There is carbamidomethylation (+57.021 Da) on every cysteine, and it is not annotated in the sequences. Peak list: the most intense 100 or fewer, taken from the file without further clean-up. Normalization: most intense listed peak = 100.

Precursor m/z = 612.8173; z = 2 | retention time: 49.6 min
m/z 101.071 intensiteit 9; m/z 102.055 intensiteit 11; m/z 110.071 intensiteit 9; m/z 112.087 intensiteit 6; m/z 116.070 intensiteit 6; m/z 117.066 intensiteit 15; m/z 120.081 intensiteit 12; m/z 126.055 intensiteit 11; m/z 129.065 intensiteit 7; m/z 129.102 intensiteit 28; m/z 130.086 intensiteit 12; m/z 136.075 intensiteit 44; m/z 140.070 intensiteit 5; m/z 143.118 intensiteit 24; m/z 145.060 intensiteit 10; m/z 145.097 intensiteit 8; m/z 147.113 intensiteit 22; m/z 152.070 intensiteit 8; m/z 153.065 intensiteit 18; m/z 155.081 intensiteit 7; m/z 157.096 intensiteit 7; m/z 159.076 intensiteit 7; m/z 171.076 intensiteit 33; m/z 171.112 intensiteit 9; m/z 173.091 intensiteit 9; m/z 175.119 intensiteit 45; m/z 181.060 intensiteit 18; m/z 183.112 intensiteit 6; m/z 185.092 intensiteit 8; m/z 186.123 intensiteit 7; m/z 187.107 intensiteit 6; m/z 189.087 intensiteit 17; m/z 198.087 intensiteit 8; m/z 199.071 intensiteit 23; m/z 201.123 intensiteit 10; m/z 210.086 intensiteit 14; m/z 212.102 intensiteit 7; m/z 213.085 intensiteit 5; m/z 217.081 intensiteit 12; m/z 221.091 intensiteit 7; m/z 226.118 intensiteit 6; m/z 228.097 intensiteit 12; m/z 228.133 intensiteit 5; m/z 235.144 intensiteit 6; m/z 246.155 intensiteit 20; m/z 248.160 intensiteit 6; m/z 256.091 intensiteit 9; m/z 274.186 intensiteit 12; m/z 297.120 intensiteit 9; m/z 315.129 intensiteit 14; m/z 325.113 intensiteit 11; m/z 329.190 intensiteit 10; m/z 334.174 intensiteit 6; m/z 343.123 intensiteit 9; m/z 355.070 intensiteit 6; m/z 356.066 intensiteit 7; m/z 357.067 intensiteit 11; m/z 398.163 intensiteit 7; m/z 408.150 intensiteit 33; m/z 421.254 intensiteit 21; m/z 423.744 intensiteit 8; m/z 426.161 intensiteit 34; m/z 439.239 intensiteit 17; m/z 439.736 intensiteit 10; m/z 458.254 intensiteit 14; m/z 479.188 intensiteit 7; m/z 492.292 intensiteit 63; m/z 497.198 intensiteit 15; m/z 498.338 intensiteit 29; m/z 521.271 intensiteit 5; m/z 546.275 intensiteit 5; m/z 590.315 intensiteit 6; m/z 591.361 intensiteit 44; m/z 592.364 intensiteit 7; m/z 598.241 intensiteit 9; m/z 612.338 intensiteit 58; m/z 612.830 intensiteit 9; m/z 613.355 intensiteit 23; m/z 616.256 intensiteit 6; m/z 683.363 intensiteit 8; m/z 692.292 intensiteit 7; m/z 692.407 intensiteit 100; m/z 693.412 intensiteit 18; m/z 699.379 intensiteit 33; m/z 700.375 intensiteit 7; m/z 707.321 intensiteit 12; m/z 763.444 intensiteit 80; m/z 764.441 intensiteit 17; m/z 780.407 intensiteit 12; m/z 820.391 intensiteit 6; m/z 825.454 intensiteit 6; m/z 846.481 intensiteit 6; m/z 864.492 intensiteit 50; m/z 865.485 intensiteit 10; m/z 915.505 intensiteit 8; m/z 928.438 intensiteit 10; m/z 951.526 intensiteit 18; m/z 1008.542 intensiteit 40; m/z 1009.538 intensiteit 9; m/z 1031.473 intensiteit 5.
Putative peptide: ESGSTATVAFVR [99%]
Mods: none; Precursor mass error: +4.4 ppm; Share of listed intensity explained: 47%; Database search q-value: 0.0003; Source protein: protein-serine/threonine phosphatase (Mp_6g19810, A0AAF6BTY1); Position in protein: 222-233; Organism: Marchantia polymorpha
What each peak is: 692.407 [y6], 763.444 [y7], 492.292 [y4], 864.492 [y8], 175.119 [y1], 591.361 [y5], 1008.542 [y10], 143.118 [int VA-CO], 199.071 [b2-H2O], 421.254 [y3], 693.412 [y6 13C], 951.526 [y9], 189.087 [a2], 764.441 [y7 13C], 117.066 [int SG-CO], 274.186 [y2], 120.081 [immonium F], 217.081 [b2], 102.055 [a1], 145.060 [int SG], 201.123 [int TV], 1009.538 [y10 13C], 171.112 [int VA], 256.091 [b3-H2O], 173.091 [int TA], 343.123 [b4-H2O], 423.744 [y8-H2O++], 145.097 [int TA-CO], 592.364 [y5 13C], 155.081 [int TA-H2O], 846.481 [y8-H2O], 112.087 [immonium R-NH3], 183.112 [int TV-H2O], 616.256 [b7-H2O]

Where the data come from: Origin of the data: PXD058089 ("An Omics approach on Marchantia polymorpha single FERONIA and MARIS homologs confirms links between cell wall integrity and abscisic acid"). The biological source of the sample is Marchantia polymorpha. Sample conditions: run type: fraction series; material: thallus with rhizoids; pooled conditions: Tak-1, Tak-2, Mpfer-1, Mpmri-1; extract: strong cation exchange fractionation; fraction: SCX fraction 5. Proteolysis was carried out with trypsin. Fragmentation was carried out by HCD, with Q Exactive Plus as the instrument.